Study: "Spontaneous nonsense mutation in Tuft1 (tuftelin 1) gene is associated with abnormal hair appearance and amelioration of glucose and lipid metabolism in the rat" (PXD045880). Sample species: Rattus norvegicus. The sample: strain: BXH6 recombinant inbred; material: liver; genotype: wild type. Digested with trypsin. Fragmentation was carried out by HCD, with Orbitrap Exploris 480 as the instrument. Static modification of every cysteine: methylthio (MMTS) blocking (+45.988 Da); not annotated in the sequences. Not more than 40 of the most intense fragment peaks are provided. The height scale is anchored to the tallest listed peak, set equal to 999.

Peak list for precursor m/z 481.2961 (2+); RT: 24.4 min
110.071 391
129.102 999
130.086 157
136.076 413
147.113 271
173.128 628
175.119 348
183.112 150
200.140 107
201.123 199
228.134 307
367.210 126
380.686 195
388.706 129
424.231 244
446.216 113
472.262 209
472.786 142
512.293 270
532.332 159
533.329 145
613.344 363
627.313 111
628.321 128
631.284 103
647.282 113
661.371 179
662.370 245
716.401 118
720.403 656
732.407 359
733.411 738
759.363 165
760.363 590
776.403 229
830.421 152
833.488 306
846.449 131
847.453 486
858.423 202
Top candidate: KIFQQAVK
Confidence: 90%
Other possibilities: none found
Modified residues: none | Theoretical neutral mass: 960.5757 Da | Explained intensity: 24% | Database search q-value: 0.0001 | From protein: Alpha-1-acid glycoprotein (Orm1, P02764) | Measured neutral mass: 960.578 Da | Order not fixed by the main ion series: F3-A6
Peak assignments:
y1-H2O+: 129.10
y6+: 720.40
y7+: 833.49
y1+: 147.11
y1-NH3+: 130.09
p-NH3++: 472.79
b6+: 716.40